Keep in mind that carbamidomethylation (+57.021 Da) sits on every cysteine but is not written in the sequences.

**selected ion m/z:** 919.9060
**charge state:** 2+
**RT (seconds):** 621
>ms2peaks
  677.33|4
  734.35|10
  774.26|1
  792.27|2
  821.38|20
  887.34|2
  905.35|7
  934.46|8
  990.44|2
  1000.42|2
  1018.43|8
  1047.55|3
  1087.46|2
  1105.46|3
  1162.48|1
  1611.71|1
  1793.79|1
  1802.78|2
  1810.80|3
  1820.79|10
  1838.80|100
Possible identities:
  EGGKDACKGDSGGP[Oxidation]LSCK (35%)
  other (65%)
Annotation:
677.33,y6
734.35,y7
821.38,y8
990.44,a10
1000.42,b10-H2O
1018.43,b10
1087.46,b11-H2O
1105.46,b11
1162.48,b12
1838.80,parent

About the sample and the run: The sample analysed here came from Homo sapiens. Cleavage enzyme: trypsin. Instrument = timsTOF Pro; fragmentation = CID.